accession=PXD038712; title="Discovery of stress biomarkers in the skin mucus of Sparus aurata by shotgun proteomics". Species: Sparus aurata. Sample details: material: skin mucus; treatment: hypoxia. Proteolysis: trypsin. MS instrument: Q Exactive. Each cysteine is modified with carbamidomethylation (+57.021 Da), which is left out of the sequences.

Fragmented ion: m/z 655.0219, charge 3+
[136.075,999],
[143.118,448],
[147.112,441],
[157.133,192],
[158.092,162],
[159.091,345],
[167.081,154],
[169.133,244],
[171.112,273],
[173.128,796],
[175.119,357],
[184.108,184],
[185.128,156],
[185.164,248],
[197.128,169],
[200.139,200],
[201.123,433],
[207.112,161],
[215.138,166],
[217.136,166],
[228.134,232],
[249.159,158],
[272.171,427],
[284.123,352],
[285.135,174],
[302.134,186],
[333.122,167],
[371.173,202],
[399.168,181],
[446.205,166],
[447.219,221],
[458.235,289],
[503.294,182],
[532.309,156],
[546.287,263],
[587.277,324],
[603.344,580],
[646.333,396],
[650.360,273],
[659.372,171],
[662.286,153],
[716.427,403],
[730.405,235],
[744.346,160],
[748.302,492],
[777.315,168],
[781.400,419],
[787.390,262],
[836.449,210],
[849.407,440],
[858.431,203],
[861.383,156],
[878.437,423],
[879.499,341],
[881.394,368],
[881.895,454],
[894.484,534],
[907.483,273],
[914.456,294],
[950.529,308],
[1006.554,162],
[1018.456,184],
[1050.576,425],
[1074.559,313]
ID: DKDQTVGLGVAYIANSIAK
How sure: strong
Modified residues: none; Molecular formula: C86H143N23O29; Calculated mass: 1962.0422 Da; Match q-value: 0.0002; Protein match: Gelsolin (GSN, A0A671YZN2); Protein positions: 387-405; Taxon: Sparus aurata; Observed mass: 1962.044 Da
Fragment matches:
[136.075,999] <imm(Y)>,
[143.118,448] <?>,
[147.112,441] <y1>,
[157.133,192] <?>,
[158.092,162] <?>,
[159.091,345] <?>,
[167.081,154] <?>,
[169.133,244] <?>,
[171.112,273] <?>,
[173.128,796] <?>,
[175.119,357] <?>,
[184.108,184] <?>,
[185.128,156] <?>,
[185.164,248] <?>,
[197.128,169] <?>,
[200.139,200] <y2-H2O>,
[201.123,433] <y2-NH3>,
[207.112,161] <?>,
[215.138,166] <?>,
[217.136,166] <?>,
[228.134,232] <internal-GLG>,
[249.159,158] <?>,
[272.171,427] <?>,
[284.123,352] <?>,
[285.135,174] <?>,
[302.134,186] <?>,
[333.122,167] <?>,
[371.173,202] <?>,
[399.168,181] <?>,
[446.205,166] <?>,
[447.219,221] <?>,
[458.235,289] <?>,
[503.294,182] <?>,
[532.309,156] <y5>,
[546.287,263] <?>,
[587.277,324] <?>,
[603.344,580] <y6>,
[646.333,396] <?>,
[650.360,273] <?>,
[659.372,171] <?>,
[662.286,153] <?>,
[716.427,403] <y7>,
[730.405,235] <y15-NH3^2>,
[744.346,160] <b7>,
[748.302,492] <?>,
[777.315,168] <?>,
[781.400,419] <?>,
[787.390,262] <?>,
[836.449,210] <?>,
[849.407,440] <?>,
[858.431,203] <?>,
[861.383,156] <?>,
[878.437,423] <?>,
[879.499,341] <y8>,
[881.394,368] <?>,
[881.895,454] <?>,
[894.484,534] <?>,
[907.483,273] <?>,
[914.456,294] <b9>,
[950.529,308] <y9>,
[1006.554,162] <?>,
[1018.456,184] <?>,
[1050.576,425] <?>,
[1074.559,313] <?>
Probable second peptide in the scan: CTALPSNFPVTGDMVSLR, charge 3, m/z 655.66; its peaks: y1 at 175.119 | b3 at 333.122 | b4 at 446.205 | y8 at 878.437 | y10 at 1074.559